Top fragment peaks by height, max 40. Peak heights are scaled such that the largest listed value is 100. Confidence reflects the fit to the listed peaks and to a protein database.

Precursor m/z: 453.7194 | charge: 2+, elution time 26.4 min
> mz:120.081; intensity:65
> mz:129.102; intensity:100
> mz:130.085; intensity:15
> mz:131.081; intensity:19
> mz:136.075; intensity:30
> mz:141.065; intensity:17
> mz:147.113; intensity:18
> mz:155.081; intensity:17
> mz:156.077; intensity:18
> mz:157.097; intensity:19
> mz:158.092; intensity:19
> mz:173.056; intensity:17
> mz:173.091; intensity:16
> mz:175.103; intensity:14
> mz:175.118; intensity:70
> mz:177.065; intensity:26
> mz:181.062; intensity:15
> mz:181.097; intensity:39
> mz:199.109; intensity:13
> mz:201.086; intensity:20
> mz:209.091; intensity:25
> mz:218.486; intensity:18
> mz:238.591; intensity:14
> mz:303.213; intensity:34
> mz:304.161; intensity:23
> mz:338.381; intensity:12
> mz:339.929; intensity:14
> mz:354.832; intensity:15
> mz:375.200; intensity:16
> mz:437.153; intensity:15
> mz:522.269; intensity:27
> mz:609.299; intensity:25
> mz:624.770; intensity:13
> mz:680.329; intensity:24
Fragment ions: 175.12 -> y1, 304.16 -> y2, 375.20 -> y3, 522.27 -> y4, 609.30 -> y5, 680.33 -> y6, 158.09 -> y1-17, 209.09 -> b2-18, 199.11 -> a2, 120.08 -> imm(F)
Shortlist:
1. EPASFAER (prob. 99%)
PTMs: none
Molecular formula: C39H59N11O14
Theoretical neutral mass: 905.4243 Da
Mass error: -0.1 ppm
Precursor neutral mass: 905.424 Da
Specificity: one end was not made by the enzyme

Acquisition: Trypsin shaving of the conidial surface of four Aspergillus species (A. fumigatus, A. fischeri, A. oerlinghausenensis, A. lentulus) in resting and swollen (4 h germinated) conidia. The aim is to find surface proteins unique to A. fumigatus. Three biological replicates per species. Conditions of this sample: material: conidial surface peptides (trypsin shaving); medium: potato dextrose agar. Enzymatic digestion was performed using trypsin. The mass spectrometer was Q Exactive HF.